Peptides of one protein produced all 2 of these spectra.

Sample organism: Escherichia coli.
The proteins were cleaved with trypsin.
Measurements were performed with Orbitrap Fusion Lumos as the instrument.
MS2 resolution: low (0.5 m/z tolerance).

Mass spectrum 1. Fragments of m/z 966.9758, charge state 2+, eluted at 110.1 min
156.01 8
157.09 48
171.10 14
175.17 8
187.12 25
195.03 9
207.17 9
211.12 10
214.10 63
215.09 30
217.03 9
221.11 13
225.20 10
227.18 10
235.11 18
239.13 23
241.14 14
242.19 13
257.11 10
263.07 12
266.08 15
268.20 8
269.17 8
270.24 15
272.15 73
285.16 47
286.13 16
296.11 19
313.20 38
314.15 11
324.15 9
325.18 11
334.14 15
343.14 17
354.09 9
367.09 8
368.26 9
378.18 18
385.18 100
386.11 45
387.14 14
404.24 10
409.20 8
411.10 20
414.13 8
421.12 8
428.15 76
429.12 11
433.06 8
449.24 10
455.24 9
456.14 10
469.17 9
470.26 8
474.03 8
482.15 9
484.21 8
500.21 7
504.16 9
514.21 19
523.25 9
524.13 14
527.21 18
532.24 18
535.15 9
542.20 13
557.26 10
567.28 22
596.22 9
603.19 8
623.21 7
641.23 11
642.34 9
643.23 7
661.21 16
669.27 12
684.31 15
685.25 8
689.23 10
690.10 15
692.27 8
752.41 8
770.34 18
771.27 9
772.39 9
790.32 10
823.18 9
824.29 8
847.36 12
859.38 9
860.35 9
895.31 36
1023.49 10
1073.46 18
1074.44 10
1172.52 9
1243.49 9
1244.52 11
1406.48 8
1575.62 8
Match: [Carbamyl]-LGVDVYAVSTDTHFTHK (0.90)
Peak assignments:
b1: 157.09
b2: 214.10
y2-H2O: 266.08
a3: 285.16
b3: 313.20
y3-H2O: 367.09
y3: 385.18
b4: 428.15
b4 M+1: 429.12
y4-H2O: 514.21
b5: 527.21
y4: 532.24
y5: 669.27
y6-H2O: 752.41
y6: 770.34
y6 M+1: 771.27
b8 or y15++: 860.35
y9: 1073.46
y9 M+1: 1074.44
y10: 1172.52
y11: 1243.49
y12: 1406.48

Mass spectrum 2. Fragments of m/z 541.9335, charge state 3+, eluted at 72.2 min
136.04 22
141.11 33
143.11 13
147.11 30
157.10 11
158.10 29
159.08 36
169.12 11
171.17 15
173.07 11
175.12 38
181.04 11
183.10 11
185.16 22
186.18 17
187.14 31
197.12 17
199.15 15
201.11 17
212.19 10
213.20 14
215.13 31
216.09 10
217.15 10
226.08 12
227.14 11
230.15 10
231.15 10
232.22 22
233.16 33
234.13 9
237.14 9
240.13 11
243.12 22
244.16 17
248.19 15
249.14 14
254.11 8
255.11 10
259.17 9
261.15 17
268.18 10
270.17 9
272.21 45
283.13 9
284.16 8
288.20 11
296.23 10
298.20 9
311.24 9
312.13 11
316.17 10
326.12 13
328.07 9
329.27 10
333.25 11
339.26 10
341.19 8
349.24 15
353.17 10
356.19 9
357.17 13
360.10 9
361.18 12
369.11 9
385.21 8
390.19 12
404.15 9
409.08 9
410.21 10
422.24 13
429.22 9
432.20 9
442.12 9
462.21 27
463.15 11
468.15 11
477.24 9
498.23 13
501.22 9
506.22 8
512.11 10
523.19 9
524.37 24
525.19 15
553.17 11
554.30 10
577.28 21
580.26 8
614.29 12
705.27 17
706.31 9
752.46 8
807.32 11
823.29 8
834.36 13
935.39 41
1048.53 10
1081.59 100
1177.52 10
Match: GEFIEITEKDTEGR (0.99)
Peak assignments:
a2: 159.08
y1: 175.12
b2: 187.14
y2: 232.22
b3-H2O: 316.17
y3: 361.18
b4-H2O: 429.22
y4: 462.21
y4 M+1: 463.15
y8++: 468.15
b9++: 524.37
y5: 577.28
y6: 705.27
y6 M+1: 706.31
y7: 834.36
y8: 935.39
y9: 1048.53
y10: 1177.52

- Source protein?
  Alkyl hydroperoxide reductase C (ahpC, P0AE10).

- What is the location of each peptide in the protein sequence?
  GEFIEITEKDTEGR (19-32), LGVDVYAVSTDTHFTHK (64-80).

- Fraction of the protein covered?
  Sequence coverage is 17% (31 of 187 residues).